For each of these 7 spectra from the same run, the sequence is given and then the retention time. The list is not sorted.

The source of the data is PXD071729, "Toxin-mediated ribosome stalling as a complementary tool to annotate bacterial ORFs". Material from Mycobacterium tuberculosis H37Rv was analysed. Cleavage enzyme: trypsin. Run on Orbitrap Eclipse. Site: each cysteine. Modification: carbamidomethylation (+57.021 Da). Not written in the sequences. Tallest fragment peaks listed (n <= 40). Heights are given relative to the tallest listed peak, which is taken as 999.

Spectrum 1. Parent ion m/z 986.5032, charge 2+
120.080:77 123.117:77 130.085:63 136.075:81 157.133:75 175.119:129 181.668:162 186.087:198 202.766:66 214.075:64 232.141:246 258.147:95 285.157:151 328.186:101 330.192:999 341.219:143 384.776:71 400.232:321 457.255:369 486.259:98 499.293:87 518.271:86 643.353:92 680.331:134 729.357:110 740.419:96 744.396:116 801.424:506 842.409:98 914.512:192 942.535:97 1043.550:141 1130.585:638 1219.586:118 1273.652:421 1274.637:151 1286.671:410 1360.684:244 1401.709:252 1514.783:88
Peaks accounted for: 175.119 [y_1 +R] | 400.232 [y_3 +PQ] | 499.293 [y_4 +V] | 643.353 [y_6 +GS] | 744.396 [y_7 +T] | 801.424 [y_8 +G] | 914.512 [y_9 +I] | 1043.550 [y_10 +E] | 1130.585 [y_11 +S] | 1286.671 [y_13 +GV] | 1401.709 [y_14 +D] | 1514.783 [y_15 +L] | 258.147 [int(SGL)]
Peptide matches:
1) AESGLLDGVSEIGTGSVPQR: 0.99
RT: 124.3 min

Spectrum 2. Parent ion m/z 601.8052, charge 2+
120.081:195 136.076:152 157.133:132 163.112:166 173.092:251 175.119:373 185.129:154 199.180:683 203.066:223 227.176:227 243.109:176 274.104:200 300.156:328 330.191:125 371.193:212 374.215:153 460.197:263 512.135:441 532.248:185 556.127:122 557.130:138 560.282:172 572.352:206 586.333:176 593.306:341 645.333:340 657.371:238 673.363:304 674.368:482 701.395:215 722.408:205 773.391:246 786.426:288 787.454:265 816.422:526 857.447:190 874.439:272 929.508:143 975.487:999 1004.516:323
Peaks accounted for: 175.119 [y_1 +R] | 572.352 [y_5] | 701.395 [y_6 +E] | 816.422 [y_7 +D] | 929.508 [y_8 +L] | 203.066 [b_2 +SD] | 274.104 [b_3 +A]
Peptide matches:
1) SDALDEGLVQR: 0.99
Apparently also in the isolation window: LITTQLNNER, charge 2, m/z 601.33; its peaks: 227.176 [b_2] | 532.248 [y_4] | 645.333 [y_5] | 773.391 [y_6] | 874.439 [y_7] | 975.487 [y_8]
RT: 109.0 min

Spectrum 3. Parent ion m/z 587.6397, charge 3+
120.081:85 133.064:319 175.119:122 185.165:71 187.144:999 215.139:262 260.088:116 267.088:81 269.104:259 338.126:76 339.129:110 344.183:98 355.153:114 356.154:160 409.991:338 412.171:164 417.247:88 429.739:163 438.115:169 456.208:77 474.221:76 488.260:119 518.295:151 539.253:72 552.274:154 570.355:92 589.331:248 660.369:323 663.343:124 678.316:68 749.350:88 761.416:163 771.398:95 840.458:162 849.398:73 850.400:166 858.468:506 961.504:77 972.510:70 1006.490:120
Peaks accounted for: 417.247 [y_4] | 518.295 [y_5 +T] | 589.331 [y_6 +A] | 660.369 [y_7 +A] | 761.416 [y_8 +T] | 858.468 [y_9 +P] | 429.739 [y_9^2+] | 972.510 [y_10 +N] | 215.139 [b_2 +TL] | 474.221 [b_5 +SGD] | 840.458 [y_9-H2O] | 456.208 [b_5-H2O] | 187.144 [a_2] | 260.088 [int(SGD)]
Peptide matches:
1) TLSGDLTTNPTAATGNVK: 0.99
RT: 104.5 min

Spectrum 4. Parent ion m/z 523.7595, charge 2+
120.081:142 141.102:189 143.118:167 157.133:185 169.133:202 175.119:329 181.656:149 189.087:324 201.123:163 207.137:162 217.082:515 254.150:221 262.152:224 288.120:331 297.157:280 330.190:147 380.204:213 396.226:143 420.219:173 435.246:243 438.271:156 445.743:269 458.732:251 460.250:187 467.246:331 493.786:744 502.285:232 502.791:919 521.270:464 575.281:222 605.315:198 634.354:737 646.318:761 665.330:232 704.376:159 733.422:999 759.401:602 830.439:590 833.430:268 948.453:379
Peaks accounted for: 175.119 [y_1 +R] | 460.250 [y_4 +DVA] | 575.281 [y_5 +D] | 646.318 [y_6 +A] | 759.401 [y_7 +L] | 380.204 [y_7^2+] | 830.439 [y_8 +A] | 217.082 [b_2 +SE] | 288.120 [b_3 +A] | 189.087 [a_2]
Peptide matches:
1) SEALADDVAR: 0.99
RT: 98.5 min

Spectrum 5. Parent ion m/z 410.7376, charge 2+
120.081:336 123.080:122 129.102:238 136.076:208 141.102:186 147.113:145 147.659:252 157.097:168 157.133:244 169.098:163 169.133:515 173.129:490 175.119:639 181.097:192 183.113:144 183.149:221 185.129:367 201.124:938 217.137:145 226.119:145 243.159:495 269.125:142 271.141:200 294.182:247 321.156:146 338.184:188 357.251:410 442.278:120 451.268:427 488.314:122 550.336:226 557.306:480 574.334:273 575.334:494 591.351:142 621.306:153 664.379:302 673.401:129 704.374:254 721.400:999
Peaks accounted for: 175.119 [y_1 +R] | 338.184 [y_2 +Y] | 451.268 [y_3 +L] | 550.336 [y_4 +V] | 664.379 [y_5 +N] | 721.400 [y_6 +G] | 157.097 [b_2 +VG] | 271.141 [b_3 +N] | 321.156 [y_2-NH3] | 704.374 [y_6-NH3] | 129.102 [a_2] | 136.076 [Imm-Y]
Peptide matches:
1) VGNVLYR: 0.99
RT: 119.8 min

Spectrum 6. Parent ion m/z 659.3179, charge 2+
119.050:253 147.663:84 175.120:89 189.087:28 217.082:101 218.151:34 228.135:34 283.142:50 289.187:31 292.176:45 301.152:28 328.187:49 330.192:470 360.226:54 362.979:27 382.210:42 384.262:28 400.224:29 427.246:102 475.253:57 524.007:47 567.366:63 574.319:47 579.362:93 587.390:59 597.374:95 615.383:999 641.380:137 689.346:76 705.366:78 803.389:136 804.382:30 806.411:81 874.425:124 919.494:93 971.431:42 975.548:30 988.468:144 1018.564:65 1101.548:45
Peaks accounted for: 218.151 [y_2 +AK] | 289.187 [y_3 +A] | 360.226 [y_4 +A] | 475.253 [y_5 +D] | 574.319 [y_6 +V] | 689.346 [y_7 +D] | 803.389 [y_8 +N] | 874.425 [y_9 +A] | 988.468 [y_10 +N] | 1101.548 [y_11 +L] | 217.082 [b_2 +TD] | 189.087 [a_2]
Peptide matches:
1) TDLNANDVDAAAK: 0.99
RT: 84.1 min

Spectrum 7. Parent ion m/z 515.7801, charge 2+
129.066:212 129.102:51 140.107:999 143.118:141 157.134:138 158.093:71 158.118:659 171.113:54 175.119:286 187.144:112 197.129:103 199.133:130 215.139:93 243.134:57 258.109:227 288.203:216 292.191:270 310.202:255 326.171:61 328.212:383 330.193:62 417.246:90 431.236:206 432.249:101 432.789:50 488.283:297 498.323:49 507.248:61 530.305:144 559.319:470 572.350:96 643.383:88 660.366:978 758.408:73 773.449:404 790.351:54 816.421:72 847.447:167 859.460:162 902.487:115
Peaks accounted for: 175.119 [y_1 +R] | 288.203 [y_2 +L] | 417.246 [y_3 +E] | 488.283 [y_4 +A] | 559.319 [y_5 +A] | 660.366 [y_6 +T] | 773.449 [y_7 +L] | 902.487 [y_8 +E] | 129.066 [b_2 +GA] | 258.109 [b_3 +E] | 158.093 [y_1-NH3] | 187.144 [int(LT-CO)] | 197.129 [int(LT-H2O)] | 215.139 [int(LT)] | 243.134 [int(EL)]
Peptide matches:
1) GAELTAAELR: 0.99
RT: 112.3 min